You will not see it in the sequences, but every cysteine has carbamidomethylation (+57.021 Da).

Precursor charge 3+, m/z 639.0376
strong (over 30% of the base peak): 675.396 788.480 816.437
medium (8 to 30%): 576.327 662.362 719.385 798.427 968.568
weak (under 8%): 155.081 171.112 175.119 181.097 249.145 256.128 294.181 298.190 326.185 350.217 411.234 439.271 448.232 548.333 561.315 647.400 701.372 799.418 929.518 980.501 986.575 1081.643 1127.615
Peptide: (+26.02)-LWLHVLPTLPGTLCLR
Chance of being right: 0.85
PTMs: an acetaldehyde adduct on the N-terminus; Theoretical neutral mass: 1914.0913 Da; Share of listed intensity explained: 96%; Protein match: Inhibin beta E chain (INHBE, P58166); Observed mass: 1914.091 Da; Stretches of unproven order: L1-W2, P7-T8, C14-L15
Matched peaks: 816.437 [y7], 675.396 [b5], 788.480 [b6], 719.385 [y6], 576.327 [b4], 968.568 [b8-H2O], 798.427 [y7-H2O], 662.362 [y5], 561.315 [y4], 448.232 [y3], 986.575 [b8], 326.185 [b2], 548.333 [a4], 439.271 [b3], 647.400 [a5], 350.217 [LHV internal], 155.081 [PG internal], 175.119 [y1], 701.372 [y6-H2O], 256.128 [PGT internal], 298.190 [a2], 1127.615 [y10], 1081.643 [b9-H2O], 929.518 [y8]

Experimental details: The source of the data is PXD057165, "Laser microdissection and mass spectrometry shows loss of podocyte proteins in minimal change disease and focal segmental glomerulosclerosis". The sample was obtained from Homo sapiens. Conditions of this sample: material: kidney glomeruli (laser-microdissected, FFPE biopsy); clinical group: membranous nephropathy. Digest: trypsin. The instrument used was Q Exactive.